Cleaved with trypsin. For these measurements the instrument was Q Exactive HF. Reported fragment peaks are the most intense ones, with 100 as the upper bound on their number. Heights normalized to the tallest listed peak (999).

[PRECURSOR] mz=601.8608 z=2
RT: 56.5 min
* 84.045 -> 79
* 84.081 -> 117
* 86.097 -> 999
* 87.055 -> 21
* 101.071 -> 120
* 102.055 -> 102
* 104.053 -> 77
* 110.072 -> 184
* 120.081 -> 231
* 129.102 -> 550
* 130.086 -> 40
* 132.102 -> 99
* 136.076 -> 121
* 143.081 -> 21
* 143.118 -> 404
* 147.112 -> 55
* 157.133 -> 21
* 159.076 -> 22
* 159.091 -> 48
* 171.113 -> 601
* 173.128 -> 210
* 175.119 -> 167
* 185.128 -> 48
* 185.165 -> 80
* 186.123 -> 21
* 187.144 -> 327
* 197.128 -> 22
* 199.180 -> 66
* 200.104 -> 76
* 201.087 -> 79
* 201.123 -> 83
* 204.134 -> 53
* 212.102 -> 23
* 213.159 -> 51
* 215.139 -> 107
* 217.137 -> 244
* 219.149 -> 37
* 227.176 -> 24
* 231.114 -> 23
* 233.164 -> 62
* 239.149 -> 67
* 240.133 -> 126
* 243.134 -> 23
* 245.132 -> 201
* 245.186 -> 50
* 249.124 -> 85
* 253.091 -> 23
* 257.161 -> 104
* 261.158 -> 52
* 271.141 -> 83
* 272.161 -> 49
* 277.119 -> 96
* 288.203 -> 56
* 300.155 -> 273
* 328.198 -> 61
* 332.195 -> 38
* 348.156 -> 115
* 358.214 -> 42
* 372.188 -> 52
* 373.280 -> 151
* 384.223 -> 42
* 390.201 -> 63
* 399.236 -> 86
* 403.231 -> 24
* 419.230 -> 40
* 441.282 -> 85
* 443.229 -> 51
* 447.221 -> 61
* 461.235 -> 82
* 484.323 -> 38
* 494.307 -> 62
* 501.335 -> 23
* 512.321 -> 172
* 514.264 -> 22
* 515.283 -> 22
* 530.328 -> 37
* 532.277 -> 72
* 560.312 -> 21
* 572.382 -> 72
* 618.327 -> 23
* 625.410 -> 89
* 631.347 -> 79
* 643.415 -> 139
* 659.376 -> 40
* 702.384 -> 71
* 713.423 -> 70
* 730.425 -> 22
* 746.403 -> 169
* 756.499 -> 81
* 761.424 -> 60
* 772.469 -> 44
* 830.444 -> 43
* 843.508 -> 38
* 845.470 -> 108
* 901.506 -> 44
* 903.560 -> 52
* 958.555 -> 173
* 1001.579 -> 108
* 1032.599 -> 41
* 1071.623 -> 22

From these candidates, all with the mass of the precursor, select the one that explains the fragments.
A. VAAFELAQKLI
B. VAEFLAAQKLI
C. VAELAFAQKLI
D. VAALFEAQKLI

VAEFLAAQKLI, choice B. b and y ions matched to peaks: 12 for A, 17 for B, 14 for C and 12 for D.

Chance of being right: 0.99
Fragment ions: E-H2O immonium (84.05), K-NH3 immonium (84.08), L/I immonium (86.10), Q immonium (101.07), E immonium (102.06), F immonium (120.08), y(1) (132.10), a(2) (143.12), b(2) (171.11), y(2)-H2O (227.18), y(2) (245.19), int AAQ (271.14), a(3) (272.16), b(3) (300.16), int AQK (328.20), int FLA (332.20), int AEF (348.16), y(3) (373.28), int LAAQ (384.22), int EFL (390.20), int AAQK (399.24), int FLAA (403.23), a(4) (419.23), int AQKL (441.28), b(4) (447.22), y(4) (501.34), b(5) (560.31), y(5) (572.38), b(6) (631.35), y(6) (643.42), b(7) (702.38), y(7) (756.50), b(8) (830.44), y(8) (903.56), y(9) (1032.60), b(10) (1071.62)